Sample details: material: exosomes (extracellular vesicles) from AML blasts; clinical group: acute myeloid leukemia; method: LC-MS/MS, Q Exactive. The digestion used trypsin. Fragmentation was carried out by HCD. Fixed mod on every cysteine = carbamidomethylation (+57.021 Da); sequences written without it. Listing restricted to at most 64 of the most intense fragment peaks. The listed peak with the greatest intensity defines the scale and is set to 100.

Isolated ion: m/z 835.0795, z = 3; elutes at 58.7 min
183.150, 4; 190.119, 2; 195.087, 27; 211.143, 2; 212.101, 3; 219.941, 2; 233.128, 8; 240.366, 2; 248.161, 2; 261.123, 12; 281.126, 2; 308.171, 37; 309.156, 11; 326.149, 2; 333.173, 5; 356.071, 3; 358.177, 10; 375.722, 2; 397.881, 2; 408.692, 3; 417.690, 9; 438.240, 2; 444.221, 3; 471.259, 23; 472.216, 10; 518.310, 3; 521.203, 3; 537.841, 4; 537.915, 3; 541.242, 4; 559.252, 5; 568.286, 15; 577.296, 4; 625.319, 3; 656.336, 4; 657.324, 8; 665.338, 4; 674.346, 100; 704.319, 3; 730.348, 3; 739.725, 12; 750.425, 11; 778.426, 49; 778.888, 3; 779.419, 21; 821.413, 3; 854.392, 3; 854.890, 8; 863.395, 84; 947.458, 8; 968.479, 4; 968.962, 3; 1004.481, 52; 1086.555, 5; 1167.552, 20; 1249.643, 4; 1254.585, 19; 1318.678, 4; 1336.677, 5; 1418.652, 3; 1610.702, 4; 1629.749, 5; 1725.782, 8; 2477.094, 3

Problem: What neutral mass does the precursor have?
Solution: By the relation M = (m/z − 1.00728) × 3, M is 2502.217 Da.

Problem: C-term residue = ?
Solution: Lysine, K.

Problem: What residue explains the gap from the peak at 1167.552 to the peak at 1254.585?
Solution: Taking the difference yields 87.033, in agreement with serine (S), residue mass 87.032.

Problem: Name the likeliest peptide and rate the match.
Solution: GHIPYPLPPNYSYGLCPGNGTTK
Assignment confidence: 99%

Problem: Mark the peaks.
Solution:
183.150 → int IP-28
195.087 → b2
211.143 → int IP
212.101 → int PN
233.128 → int PY-28
248.161 → y2
261.123 → int PY
308.171 → b3
309.156 → int PPN
333.173 → b6^2
358.177 → int PYP
408.692 → y8-18^2
417.690 → y8^2
438.240 → b8^2
471.259 → int IPYP
472.216 → int PPNY
559.252 → int PPNYS
568.286 → b5
577.296 → y6
625.319 → b11^2
656.336 → y7-18
657.324 → y7-17
665.338 → b6
674.346 → y7
750.425 → a7
778.426 → b7
778.888 → b14^2
854.392 → y16-18^2
854.890 → y16-17^2
863.395 → y16^2
947.458 → y9
968.479 → y18^2
1004.481 → y10
1086.555 → b10
1167.552 → y11
1249.643 → b11
1254.585 → y12
1318.678 → b12-18
1336.677 → b12
1610.702 → y15-18
1725.782 → y16